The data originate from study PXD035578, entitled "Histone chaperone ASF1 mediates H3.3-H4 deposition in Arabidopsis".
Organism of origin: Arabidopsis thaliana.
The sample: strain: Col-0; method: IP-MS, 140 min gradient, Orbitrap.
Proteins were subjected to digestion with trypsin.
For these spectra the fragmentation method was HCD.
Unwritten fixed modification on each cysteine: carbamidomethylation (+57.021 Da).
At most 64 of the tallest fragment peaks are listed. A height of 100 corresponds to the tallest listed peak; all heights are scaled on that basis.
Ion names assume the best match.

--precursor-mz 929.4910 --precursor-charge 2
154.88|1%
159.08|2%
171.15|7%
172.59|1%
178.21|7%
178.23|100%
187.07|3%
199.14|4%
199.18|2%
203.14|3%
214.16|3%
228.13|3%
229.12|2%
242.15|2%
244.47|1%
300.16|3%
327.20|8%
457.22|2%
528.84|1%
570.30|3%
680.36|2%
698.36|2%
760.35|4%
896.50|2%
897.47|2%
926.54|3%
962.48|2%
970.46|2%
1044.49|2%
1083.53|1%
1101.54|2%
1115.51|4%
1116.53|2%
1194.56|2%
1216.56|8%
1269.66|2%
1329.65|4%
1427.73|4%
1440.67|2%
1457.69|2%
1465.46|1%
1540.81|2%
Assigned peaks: y2 +AL (203.14), y9 (962.48), b2 +VV (199.14), b3 +Q (327.20), b8 (896.50), b11 +PFE (1269.66), b13 +SA (1427.73), b14 +L (1540.81), y3-H2O (300.16), a2 (171.15)
Interpretation: VVQLTAFHPFESALDAL
Estimated confidence: high
PTMs: none
Elemental formula: C87H132N20O25
Precursor mass error: +0.1 ppm
Intensity explained: 17%
Neutral mass: 1856.967 Da